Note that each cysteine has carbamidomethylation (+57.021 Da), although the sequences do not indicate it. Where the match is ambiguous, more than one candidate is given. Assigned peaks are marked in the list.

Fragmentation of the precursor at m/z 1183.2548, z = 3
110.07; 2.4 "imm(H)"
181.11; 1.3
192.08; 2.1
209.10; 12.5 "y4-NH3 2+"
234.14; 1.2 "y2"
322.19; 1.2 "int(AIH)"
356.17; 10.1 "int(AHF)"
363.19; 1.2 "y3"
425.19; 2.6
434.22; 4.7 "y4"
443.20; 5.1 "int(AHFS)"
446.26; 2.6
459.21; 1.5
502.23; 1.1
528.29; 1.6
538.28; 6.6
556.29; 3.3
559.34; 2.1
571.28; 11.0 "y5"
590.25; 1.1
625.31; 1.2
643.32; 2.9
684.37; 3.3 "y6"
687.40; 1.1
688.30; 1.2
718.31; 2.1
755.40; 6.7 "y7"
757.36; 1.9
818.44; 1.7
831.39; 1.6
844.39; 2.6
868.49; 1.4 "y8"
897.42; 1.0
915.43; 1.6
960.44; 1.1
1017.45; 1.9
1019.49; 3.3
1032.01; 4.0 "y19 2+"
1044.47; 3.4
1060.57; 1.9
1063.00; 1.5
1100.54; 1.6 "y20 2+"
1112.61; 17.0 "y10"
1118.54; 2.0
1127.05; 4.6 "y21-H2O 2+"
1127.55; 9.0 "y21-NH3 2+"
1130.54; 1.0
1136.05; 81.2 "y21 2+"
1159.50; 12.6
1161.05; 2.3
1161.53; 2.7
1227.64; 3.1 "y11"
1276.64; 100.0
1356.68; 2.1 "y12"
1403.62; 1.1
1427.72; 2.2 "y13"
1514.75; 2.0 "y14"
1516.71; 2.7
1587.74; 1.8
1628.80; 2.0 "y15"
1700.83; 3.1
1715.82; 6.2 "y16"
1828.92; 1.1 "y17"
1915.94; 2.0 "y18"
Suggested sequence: TGIKIYVSDDGKAHFSISNSAEDPFIAIHAESK (strong, 90%)
Error: -5.8 ppm
Measured neutral mass: 3546.743 Da
Stretches of unproven order: T1-K12, P24-F25, S32-K33

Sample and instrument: This sample is of Homo sapiens origin. Conditions of this sample: material: saliva; clinical group: healthy; fraction: 7. Fragmentation was carried out by HCD.